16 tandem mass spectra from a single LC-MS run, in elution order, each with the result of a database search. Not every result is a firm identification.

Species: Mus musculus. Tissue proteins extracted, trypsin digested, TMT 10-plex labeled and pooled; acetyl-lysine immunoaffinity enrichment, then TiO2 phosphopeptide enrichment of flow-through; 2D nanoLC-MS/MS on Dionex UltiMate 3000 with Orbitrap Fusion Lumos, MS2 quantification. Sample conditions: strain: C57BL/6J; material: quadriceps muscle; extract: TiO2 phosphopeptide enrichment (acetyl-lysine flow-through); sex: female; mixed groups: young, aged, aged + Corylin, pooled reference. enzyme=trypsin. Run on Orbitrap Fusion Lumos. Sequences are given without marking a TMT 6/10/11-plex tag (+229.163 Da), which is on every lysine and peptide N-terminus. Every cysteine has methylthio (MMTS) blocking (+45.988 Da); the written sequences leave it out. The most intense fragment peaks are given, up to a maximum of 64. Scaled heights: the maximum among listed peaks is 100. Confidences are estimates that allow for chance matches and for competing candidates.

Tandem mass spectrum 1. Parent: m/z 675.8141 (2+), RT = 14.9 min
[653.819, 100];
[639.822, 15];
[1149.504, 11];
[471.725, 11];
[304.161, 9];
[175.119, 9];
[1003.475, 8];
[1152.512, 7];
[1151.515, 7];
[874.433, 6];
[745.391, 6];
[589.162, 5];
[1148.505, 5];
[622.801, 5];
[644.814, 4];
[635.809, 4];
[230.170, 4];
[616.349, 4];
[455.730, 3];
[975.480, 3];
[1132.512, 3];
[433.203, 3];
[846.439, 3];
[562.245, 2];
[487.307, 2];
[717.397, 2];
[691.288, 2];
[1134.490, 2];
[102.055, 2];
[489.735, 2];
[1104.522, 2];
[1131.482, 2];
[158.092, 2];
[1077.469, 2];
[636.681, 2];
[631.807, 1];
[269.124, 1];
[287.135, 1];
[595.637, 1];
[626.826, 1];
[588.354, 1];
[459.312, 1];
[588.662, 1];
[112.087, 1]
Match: no reliable match
Neutral mass: 1349.614 Da

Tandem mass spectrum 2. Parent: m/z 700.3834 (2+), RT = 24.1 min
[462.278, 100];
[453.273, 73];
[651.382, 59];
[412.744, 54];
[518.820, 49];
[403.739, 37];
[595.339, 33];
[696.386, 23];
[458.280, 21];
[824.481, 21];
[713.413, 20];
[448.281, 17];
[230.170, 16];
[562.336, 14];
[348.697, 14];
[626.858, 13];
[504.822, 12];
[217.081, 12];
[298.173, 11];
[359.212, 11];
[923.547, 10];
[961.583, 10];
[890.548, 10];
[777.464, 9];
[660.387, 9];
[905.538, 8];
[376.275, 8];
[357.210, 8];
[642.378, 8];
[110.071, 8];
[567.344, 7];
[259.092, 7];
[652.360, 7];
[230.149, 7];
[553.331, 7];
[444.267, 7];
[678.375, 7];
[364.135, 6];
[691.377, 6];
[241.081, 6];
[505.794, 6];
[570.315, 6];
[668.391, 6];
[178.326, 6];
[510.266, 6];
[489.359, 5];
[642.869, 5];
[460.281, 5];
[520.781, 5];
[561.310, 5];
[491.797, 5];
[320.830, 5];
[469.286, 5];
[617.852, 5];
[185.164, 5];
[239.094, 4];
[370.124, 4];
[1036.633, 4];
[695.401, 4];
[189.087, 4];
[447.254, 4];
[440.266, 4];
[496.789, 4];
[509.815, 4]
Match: unknown
Neutral mass: 1398.752 Da

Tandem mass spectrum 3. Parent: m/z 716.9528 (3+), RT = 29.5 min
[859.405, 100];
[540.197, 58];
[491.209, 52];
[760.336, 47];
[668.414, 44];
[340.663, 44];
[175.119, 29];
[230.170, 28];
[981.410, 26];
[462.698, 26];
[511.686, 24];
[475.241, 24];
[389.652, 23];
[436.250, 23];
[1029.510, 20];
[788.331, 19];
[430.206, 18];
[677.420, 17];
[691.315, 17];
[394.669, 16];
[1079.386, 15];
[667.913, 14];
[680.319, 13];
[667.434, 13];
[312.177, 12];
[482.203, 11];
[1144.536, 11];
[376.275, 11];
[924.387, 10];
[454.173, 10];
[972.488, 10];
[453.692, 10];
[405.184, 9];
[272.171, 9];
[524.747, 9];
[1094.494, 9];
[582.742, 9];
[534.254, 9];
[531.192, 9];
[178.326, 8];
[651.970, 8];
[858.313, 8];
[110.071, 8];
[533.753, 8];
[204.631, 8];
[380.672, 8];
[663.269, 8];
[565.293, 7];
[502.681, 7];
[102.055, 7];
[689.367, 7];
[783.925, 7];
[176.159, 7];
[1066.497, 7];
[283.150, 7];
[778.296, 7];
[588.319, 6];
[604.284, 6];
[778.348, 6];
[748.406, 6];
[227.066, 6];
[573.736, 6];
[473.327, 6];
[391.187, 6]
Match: unknown
Neutral mass: 2147.837 Da

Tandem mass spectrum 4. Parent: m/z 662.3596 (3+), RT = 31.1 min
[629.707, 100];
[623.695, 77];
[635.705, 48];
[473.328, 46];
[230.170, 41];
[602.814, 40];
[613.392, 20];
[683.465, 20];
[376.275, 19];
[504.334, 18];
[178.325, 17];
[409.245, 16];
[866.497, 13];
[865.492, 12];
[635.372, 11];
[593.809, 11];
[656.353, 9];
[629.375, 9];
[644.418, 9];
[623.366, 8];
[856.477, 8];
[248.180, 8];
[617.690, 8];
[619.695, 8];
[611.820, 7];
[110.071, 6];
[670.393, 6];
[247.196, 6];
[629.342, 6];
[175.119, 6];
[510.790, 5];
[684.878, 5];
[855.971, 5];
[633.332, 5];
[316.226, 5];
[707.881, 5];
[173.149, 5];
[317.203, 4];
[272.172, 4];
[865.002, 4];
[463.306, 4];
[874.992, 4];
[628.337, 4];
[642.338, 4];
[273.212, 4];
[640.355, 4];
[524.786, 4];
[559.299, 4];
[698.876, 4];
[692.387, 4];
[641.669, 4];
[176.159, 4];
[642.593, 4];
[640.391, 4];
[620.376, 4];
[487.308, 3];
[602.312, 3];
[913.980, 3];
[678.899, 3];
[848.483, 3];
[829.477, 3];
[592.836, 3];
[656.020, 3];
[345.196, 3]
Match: DKDSGSS[Phospho]SPLPK (20%) / DKDSGSSS[Phospho]PLPK (20%) / anything else (60%)
Positional isomers that this scan does not fully resolve.
Neutral mass: 1984.057 Da
Identified fragments, assuming the first: 230.17 = intact tag | 317.20 = a1 | 345.20 = b1 | 376.28 = y1 | 409.25 = b3 2+ | 473.33 = y2 | 524.79 = b6 2+ | 559.30 = b7-H3PO4 2+ | 602.81 = b8-H3PO4 2+ | 656.35 = precursor-H2O 3+ | 683.47 = y4 | 707.88 = b10-H3PO4 2+

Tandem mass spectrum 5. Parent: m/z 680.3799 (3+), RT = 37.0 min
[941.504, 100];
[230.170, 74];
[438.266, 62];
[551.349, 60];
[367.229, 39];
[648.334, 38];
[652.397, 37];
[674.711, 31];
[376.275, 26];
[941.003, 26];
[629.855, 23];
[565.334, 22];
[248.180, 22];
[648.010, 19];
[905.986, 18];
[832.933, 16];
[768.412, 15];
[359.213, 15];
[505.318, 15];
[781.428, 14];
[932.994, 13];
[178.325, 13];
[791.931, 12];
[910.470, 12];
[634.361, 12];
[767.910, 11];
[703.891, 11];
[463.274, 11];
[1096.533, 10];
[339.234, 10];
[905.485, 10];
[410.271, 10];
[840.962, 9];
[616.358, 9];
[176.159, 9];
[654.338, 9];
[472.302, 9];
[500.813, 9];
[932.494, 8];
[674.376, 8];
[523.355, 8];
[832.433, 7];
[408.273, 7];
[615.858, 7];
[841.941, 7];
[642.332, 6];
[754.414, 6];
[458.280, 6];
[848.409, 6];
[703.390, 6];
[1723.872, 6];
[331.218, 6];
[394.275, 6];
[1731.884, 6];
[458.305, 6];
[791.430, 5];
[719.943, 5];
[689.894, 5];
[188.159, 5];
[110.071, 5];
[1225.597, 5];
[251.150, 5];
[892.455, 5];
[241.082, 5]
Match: unknown
Neutral mass: 2038.118 Da

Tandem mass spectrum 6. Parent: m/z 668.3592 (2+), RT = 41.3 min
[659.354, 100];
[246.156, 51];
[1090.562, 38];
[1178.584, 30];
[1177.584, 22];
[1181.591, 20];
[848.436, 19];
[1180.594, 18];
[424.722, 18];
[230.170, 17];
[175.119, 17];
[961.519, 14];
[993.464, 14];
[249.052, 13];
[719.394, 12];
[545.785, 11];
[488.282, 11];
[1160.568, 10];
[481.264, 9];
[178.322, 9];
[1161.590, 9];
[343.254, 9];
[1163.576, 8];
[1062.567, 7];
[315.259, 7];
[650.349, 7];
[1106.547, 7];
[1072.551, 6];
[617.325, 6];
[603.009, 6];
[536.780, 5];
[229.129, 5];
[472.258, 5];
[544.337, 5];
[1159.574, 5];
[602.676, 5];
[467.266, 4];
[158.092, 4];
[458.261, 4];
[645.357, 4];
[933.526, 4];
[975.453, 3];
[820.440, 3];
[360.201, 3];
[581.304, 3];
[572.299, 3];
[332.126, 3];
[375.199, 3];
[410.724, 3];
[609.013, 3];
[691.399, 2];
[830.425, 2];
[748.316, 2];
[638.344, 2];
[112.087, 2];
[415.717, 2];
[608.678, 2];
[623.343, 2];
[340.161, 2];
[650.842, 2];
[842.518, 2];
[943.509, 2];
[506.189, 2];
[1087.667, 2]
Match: unidentified
Neutral mass: 1334.704 Da

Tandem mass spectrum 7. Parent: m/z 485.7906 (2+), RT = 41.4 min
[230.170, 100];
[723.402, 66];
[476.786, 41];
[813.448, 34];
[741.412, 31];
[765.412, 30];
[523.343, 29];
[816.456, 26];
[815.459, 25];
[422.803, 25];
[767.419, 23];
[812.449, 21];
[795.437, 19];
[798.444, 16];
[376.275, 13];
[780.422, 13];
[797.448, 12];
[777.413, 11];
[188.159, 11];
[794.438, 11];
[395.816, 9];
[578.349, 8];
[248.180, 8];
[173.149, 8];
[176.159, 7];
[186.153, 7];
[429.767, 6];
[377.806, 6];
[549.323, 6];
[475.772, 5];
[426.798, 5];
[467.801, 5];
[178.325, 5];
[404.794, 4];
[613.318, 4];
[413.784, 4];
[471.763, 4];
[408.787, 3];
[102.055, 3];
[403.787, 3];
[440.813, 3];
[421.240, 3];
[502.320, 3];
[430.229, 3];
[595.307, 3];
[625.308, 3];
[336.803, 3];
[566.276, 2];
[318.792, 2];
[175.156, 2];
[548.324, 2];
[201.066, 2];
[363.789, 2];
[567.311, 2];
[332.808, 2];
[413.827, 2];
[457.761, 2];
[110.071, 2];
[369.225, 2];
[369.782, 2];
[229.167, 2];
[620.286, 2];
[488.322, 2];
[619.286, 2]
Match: unidentified
Neutral mass: 969.567 Da

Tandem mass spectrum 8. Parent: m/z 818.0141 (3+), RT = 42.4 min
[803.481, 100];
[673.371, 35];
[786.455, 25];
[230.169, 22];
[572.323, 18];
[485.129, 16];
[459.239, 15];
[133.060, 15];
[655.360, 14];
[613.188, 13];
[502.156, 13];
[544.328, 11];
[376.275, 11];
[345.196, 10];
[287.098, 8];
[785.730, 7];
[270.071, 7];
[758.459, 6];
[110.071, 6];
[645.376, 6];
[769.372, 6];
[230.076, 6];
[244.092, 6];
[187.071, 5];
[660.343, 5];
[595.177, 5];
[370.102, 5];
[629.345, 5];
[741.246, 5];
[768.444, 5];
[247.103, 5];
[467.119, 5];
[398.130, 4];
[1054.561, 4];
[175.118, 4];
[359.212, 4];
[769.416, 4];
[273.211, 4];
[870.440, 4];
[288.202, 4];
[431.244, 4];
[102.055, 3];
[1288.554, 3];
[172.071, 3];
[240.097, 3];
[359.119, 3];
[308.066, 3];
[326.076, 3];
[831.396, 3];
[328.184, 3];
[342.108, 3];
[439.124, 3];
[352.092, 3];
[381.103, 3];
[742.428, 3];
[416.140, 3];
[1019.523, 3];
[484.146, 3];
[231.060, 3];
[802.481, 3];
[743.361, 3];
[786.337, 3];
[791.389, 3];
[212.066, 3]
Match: unidentified
Neutral mass: 2451.020 Da

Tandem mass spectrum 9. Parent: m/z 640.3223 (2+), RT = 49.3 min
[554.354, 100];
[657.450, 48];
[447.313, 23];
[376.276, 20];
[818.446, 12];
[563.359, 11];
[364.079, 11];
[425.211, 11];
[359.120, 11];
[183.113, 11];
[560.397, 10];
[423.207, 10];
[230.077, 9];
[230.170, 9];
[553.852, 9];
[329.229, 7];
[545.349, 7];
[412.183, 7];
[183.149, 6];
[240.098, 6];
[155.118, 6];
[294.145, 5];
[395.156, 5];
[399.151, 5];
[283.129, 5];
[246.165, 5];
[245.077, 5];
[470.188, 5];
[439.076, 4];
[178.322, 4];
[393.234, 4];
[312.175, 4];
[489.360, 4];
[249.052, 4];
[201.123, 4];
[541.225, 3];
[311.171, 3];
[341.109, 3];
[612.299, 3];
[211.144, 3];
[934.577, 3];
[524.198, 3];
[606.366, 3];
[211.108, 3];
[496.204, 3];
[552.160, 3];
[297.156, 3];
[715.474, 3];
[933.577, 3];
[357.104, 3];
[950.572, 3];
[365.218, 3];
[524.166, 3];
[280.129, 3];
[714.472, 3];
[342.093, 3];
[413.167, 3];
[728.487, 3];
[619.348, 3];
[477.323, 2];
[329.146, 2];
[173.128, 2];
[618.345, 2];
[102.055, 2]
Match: no peptide assigned
Neutral mass: 1278.630 Da

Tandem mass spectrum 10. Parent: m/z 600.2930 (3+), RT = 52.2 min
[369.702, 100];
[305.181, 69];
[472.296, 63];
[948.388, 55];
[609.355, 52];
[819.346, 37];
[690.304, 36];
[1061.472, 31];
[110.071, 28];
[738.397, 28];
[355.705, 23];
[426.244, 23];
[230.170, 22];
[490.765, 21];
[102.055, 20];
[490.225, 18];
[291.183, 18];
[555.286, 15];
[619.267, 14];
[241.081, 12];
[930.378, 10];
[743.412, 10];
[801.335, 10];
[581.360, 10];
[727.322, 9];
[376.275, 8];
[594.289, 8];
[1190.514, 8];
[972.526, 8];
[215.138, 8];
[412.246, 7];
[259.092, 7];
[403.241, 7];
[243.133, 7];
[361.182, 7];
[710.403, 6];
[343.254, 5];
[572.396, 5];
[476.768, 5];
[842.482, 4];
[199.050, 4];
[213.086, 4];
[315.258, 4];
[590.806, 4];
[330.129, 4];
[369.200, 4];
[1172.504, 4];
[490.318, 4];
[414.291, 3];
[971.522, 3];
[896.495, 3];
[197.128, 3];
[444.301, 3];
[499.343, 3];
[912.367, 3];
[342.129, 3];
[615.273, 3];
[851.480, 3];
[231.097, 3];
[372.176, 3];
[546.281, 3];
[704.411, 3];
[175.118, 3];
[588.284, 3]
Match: no confident match
Neutral mass: 1797.857 Da

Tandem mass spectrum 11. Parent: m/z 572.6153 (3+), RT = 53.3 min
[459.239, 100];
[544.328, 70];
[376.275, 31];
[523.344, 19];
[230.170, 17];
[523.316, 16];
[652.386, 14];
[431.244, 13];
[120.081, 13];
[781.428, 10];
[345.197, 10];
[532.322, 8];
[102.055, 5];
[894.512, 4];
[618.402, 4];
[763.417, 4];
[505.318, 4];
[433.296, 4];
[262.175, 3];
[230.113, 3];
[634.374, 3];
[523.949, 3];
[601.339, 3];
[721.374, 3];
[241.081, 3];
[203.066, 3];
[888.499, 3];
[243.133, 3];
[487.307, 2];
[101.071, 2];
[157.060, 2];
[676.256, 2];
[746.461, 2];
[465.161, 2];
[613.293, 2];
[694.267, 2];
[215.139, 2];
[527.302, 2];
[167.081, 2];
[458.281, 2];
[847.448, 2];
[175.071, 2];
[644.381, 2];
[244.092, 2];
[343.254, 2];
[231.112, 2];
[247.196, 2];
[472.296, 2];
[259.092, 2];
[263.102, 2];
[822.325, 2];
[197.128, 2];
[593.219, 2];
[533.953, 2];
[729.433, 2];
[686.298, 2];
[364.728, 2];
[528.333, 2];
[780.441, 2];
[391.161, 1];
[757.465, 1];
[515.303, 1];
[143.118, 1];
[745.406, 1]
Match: ADY[Phospho]YLEEFK (60%) / ADYY[Phospho]LEEFK (25%) / anything else (15%)
Positional isomers that this scan does not fully resolve.
Neutral mass: 1714.824 Da
Identified fragments, assuming the first: 102.06 = immonium E | 120.08 = immonium F | 230.17 = intact tag | 262.18 = y2 2+ | 376.28 = y1 | 523.34 = y2 | 634.37 = y3-H2O | 652.39 = y3 | 763.42 = y4-H2O | 781.43 = y4 | 822.33 = b4 | 894.51 = y5

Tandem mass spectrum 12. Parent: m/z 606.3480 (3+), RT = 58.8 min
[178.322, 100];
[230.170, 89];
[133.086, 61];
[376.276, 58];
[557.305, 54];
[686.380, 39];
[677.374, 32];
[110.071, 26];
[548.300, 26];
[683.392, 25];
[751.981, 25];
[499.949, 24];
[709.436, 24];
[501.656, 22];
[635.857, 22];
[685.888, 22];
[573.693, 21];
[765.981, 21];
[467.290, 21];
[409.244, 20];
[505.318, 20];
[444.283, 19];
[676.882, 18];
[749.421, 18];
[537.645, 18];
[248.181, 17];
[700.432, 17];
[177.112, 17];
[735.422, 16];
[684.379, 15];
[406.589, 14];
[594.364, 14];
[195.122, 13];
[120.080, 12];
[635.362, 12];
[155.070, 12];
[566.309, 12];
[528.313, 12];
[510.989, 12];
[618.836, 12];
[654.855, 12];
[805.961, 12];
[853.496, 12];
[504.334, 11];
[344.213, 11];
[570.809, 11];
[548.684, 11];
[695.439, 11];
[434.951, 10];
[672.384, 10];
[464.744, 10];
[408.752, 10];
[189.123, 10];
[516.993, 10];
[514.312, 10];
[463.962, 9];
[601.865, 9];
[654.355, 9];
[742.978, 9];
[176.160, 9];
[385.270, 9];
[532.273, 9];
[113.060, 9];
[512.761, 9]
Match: no confident match
Neutral mass: 1816.022 Da

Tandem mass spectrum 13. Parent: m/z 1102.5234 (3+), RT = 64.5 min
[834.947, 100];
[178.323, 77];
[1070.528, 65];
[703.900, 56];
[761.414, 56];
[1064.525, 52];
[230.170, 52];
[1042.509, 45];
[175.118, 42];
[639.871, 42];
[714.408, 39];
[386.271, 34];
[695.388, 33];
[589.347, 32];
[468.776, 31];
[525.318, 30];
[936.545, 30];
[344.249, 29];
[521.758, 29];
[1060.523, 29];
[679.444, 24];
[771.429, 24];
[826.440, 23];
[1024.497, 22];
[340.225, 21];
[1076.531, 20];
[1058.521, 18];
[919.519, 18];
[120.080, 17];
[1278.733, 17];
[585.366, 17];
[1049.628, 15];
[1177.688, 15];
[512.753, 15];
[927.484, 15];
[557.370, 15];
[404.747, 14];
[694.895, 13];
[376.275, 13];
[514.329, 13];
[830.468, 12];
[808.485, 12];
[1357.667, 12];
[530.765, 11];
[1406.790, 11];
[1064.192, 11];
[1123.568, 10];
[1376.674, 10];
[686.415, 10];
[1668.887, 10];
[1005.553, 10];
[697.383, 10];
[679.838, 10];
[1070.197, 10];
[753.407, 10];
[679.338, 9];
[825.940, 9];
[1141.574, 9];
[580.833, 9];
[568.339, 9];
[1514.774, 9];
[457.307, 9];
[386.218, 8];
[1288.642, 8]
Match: none found
Neutral mass: 3304.548 Da

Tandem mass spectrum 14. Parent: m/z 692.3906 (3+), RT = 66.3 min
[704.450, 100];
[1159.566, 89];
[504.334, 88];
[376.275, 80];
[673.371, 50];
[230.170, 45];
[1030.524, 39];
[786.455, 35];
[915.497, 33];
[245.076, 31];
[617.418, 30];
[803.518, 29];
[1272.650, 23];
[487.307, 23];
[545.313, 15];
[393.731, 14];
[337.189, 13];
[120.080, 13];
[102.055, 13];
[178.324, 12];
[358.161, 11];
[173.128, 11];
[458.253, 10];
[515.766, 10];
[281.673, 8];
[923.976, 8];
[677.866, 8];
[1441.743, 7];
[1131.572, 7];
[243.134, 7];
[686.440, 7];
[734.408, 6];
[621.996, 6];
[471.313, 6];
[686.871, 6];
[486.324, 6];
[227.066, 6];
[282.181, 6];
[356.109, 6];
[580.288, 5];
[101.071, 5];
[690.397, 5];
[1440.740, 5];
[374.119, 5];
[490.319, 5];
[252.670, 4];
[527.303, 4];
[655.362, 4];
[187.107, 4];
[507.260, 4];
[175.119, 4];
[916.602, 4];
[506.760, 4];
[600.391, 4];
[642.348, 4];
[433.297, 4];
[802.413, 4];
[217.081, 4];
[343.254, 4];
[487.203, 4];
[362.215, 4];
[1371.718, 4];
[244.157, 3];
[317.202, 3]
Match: LET[Phospho]ILS[Phospho]LLVSLQK (85%) / anything else (15%)
Matched intensity: 58%; Bond coverage: 7 of 12; Neutral mass: 2074.150 Da; Order taken from the database: E2-L7
Identified fragments: 101.07 = immonium Q | 102.06 = immonium E | 187.11 = int. VS | 230.17 = intact tag | 244.16 = y2-NH3 2+ | 252.67 = y2 2+ | 343.25 = b1 | 376.28 = y1 | 486.32 = y2-H2O | 487.31 = y2-NH3 | 504.33 = y2 | 507.26 = int. ILS[Phospho]L | 600.39 = y3-NH3 | 617.42 = y3 | 686.44 = y4-H2O | 704.45 = y4 | 803.52 = y5 | 916.60 = y6 | 1131.57 = a7 | 1159.57 = b7 | 1272.65 = b8 | 1371.72 = b9 | 1440.74 = b10-H2O | 1441.74 = b10-H2O M+1

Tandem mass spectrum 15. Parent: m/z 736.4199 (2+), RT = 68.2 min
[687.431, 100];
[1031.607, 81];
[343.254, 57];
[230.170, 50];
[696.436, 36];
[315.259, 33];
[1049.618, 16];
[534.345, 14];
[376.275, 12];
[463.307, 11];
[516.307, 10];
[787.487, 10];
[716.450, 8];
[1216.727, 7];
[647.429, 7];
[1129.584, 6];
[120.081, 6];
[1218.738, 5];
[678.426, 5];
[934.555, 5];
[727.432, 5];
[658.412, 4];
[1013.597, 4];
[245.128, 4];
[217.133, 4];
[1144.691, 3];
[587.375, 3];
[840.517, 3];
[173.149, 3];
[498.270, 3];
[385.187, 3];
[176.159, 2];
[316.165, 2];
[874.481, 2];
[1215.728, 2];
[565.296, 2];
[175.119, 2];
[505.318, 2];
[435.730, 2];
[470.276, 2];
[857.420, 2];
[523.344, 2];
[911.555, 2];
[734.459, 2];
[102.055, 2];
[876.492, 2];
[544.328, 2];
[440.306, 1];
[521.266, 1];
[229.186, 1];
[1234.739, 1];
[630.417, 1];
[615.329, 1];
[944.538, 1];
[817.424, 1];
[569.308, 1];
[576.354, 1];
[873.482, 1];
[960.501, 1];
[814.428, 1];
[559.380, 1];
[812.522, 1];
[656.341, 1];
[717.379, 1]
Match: IPFAS[Phospho]IASK (99%)
Matched intensity: 78%; Bond coverage: 8 of 8; Neutral mass: 1470.825 Da; Order taken from the database: none
Identified fragments: 120.08 = immonium F | 217.13 = int. PF-CO | 230.17 = intact tag | 245.13 = int. PF | 315.26 = a1 | 316.17 = int. PFA | 343.25 = b1 | 376.28 = y1 | 440.31 = b2 | 463.31 = y2 | 516.31 = y8-H3PO4 2+ | 534.35 = y3 | 559.38 = a3 | 565.30 = y8 2+ | 587.38 = b3 | 630.42 = a4 | 647.43 = y4 | 658.41 = b4 | 687.43 = precursor-H3PO4 2+ | 716.45 = y5-H3PO4 | 727.43 = b5-H3PO4 | 787.49 = y6-H3PO4 | 814.43 = y5 | 840.52 = b6-H3PO4 | 911.56 = b7-H3PO4 | 934.56 = y7-H3PO4 | 1031.61 = y8-H3PO4 | 1129.58 = y8

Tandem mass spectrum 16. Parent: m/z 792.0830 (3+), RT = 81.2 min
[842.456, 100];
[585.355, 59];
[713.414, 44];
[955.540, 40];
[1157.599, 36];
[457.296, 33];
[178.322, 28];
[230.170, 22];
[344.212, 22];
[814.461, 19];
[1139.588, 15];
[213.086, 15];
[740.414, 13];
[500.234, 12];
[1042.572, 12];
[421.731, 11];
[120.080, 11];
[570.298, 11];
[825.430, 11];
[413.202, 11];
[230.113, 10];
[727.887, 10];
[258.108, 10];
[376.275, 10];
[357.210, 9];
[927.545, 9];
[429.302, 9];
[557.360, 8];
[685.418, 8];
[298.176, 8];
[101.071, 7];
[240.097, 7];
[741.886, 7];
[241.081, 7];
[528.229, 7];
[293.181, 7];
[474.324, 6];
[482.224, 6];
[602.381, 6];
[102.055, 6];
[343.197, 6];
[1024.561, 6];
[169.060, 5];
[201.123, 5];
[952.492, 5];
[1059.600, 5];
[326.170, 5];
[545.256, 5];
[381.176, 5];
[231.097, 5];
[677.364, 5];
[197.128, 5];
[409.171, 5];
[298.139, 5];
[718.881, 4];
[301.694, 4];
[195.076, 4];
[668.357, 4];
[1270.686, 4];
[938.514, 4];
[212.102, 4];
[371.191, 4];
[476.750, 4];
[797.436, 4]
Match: NIQQTVS[Phospho]T[Phospho]KGPPEK (85%) / anything else (15%)
Matched intensity: 32%; Bond coverage: 7 of 13; Neutral mass: 2373.227 Da; Order taken from the database: V6-T8, K9-E13
Identified fragments: 101.07 = immonium Q | 102.06 = immonium E | 230.17 = intact tag | 344.21 = b1 | 376.28 = y1 | 381.18 = int. GPPE | 429.30 = a2 | 457.30 = b2 | 557.36 = y6 2+ | 585.36 = b3 | 685.42 = a4 | 713.41 = b4 | 797.44 = b5-NH3 | 814.46 = b5